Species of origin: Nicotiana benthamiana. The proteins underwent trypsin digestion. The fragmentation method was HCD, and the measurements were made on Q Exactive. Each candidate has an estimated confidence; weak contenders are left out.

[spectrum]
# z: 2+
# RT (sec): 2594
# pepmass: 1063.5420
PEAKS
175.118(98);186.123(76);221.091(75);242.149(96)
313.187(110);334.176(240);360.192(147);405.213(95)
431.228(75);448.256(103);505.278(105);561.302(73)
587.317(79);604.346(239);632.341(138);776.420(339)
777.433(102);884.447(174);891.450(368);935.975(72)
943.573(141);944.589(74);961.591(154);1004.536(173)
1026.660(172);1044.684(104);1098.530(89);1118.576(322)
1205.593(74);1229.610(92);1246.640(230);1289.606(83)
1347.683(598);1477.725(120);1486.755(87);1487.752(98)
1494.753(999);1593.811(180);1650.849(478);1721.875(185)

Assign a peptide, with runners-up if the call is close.
YGLAAGVFTQNIDTANTLTR - 90%

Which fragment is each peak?
175.118 y1 | 604.346 y5 | 776.420 y7 | 891.450 y8 | 1004.536 y9 | 1118.576 y10 | 1246.640 y11 | 1347.683 y12 | 1494.753 y13 | 1593.811 y14 | 1650.849 y15 | 1721.875 y16 | 221.091 b2 | 334.176 b3 | 405.213 b4 | 632.341 b7 | 587.317 y5-NH3 | 1229.610 y11-NH3 | 1477.725 y13-NH3 | 242.149 int GLA | 313.187 int GLAA

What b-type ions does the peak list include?
b2, b3, b4 and b7.

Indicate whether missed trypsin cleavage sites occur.
Missed cleavages: none.

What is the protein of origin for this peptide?
Aldehyde dehydrogenase family 2 member B7, mitochondrial-like (LOC104212298, A0A1U7V091, Nicotiana sylvestris), residues 466 to 485; number of other genes with the same peptide: 2.